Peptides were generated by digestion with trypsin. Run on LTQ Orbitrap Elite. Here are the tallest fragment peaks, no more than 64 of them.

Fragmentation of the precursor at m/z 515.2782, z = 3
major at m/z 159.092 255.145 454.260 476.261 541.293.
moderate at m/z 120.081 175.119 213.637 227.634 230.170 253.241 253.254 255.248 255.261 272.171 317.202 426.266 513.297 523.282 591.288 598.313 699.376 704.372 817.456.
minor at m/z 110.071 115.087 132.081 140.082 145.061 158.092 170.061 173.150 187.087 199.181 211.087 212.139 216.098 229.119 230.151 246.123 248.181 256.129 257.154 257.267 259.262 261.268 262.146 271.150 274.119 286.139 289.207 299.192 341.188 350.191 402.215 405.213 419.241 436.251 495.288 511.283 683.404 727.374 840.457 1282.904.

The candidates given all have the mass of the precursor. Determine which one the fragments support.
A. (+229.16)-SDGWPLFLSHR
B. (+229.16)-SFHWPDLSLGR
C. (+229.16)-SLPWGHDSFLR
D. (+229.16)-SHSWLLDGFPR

Option D. Matched fragment ions of the b and y series: 2 for A, 2 for B, 3 for C and 14 for D.

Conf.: confident
Fragment matches: 110.071 immonium H, 120.081 immonium F, 158.092 y1-NH3, 159.092 immonium W, 175.119 y1, 227.634 b2^2, 229.119 LD internal, 230.170 tag ion, 246.123 SW-CO internal, 255.145 y2-NH3, 262.146 b3-H2O^2, 271.150 b3^2, 272.171 y2, 274.119 SW internal, 286.139 LDG internal, 289.207 a1, 317.202 b1, 402.215 y3-NH3, 419.241 y3, 426.266 a2, 436.251 b2-H2O, 454.260 b2, 476.261 y4, 513.297 a3, 523.282 b3-H2O, 541.293 b3, 591.288 y5, 699.376 a4, 704.372 y6, 727.374 b4, 817.456 y7, 840.457 b5